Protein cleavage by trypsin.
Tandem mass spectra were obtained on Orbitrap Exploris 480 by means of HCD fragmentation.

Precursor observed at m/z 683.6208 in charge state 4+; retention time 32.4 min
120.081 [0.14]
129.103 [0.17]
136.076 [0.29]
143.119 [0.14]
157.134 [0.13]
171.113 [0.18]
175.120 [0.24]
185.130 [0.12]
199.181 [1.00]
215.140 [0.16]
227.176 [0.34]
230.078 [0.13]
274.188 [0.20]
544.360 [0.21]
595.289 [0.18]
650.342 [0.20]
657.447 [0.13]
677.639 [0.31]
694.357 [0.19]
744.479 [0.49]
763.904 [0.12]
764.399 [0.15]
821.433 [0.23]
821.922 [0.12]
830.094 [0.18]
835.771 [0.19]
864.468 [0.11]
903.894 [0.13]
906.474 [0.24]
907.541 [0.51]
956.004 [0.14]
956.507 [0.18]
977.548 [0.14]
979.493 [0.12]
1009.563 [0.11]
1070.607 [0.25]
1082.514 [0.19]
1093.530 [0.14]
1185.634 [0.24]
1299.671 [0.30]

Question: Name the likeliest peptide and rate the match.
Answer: LLAEGHTVVGLDNLNDYYSIQLKR (prob. 0.99)

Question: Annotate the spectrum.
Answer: a2 at 199.181; y7 at 907.541; y6 at 744.479; b2 at 227.176; y10 at 1299.671; imm. Y at 136.076; y8 at 1070.607; y15^2 at 906.474; y1 at 175.120; y9 at 1185.634; y4 at 544.360; y10^2 at 650.342; y22^3 at 835.771; internal GL at 171.113; y16^2 isotope at 956.507; y12^2 isotope at 764.399; internal GL-CO at 143.119; b10 at 977.548; y16^2 at 956.004; internal DN at 230.078; internal LA-CO at 157.134; y5 at 657.447; internal LA at 185.130; y12^2 at 763.904

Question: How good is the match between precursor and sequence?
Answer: The m/z should be 683.6158 in theory, so the error is +7.3 ppm.

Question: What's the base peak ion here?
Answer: At m/z 199.181 the ion is a2, which denotes the first 2 residues (LL), charge 1+, minus CO.